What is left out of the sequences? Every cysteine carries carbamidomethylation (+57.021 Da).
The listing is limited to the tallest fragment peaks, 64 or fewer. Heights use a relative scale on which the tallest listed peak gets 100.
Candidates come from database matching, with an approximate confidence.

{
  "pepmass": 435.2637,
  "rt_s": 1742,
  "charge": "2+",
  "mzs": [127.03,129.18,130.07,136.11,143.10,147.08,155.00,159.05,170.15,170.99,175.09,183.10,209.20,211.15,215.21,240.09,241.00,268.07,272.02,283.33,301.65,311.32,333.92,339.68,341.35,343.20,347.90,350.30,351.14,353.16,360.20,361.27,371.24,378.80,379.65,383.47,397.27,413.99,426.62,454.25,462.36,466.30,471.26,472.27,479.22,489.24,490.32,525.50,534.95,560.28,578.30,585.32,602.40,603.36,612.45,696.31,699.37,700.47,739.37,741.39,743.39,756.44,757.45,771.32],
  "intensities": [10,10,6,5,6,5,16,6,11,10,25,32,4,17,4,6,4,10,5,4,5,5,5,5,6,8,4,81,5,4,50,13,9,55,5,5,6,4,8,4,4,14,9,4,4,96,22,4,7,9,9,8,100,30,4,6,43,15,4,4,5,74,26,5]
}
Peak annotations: {"a2": 143.10, "y1": 175.09, "a3": 240.09, "b3": 268.07, "y5^2": 301.65, "y3-NH3": 343.20, "y6^2": 350.30, "y3": 360.20, "y3 iso1": 361.27, "y7^2": 378.80, "y4-H2O": 471.26, "y4": 489.24, "y4 iso1": 490.32, "y5-NH3": 585.32, "y5": 602.40, "y5 iso1": 603.36, "y6": 699.37, "y6 iso1": 700.47, "y7-NH3": 739.37, "y7": 756.44, "y7 iso1": 757.45}
Candidate peptides:
* LGPLEGKR (confident)
Calculated monoisotopic mass: 868.5131 Da; Order not shown by the fragments: G6-K7

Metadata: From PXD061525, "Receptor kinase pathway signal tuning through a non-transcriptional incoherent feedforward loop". Taxon: Arabidopsis thaliana. Sample conditions: treatment: CLE45 peptide; material: roots; dose: 20 nM; time: 3 h treatment; extract: anti-GFP immunoprecipitate, gel lane 15-250 kDa. Enzyme: trypsin. Tandem mass spectra were obtained on Orbitrap Fusion. MS2 resolution: low (0.5 m/z tolerance).